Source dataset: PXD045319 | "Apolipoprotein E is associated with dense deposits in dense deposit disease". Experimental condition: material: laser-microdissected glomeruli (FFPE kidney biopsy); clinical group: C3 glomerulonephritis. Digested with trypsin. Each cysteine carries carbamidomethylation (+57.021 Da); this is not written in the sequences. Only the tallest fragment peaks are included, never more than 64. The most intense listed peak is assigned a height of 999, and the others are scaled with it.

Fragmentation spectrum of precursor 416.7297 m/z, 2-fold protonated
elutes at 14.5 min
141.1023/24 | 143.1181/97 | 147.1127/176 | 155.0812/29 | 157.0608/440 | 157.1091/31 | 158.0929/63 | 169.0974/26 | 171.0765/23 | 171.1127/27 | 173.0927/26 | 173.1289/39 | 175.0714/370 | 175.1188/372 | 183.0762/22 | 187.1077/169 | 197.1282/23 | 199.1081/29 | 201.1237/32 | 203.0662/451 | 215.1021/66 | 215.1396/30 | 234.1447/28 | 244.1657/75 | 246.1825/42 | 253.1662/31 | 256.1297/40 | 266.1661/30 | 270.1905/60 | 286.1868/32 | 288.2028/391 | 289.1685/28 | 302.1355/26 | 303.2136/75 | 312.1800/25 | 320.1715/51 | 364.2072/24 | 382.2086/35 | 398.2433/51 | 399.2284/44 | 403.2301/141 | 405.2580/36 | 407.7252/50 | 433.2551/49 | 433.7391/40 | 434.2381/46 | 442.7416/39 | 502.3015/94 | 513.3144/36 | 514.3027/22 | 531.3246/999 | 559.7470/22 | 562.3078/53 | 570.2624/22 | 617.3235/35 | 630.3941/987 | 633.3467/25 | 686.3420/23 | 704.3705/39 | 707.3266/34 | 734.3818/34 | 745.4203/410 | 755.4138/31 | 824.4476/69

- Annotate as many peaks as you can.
  * 531.32 = y4
* 630.39 = y5
* 203.07 = b2
* 745.42 = y6
* 175.07 = a2
* 147.11 = y1
* 187.11 = int DV-CO
* 303.21 = y2
* 215.10 = int DV
* 270.19 = int IR
* 407.73 = parent-H2O++
* 513.31 = y4-H2O
* 286.19 = y2-NH3
* 266.17 = y4++
* 302.14 = b3
* 364.21 = y6-H2O++
* 686.34 = b6
* 514.30 = y4-NH3

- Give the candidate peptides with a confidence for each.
  SDVDIRK, 95%

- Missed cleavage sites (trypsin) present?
  1, namely after R6.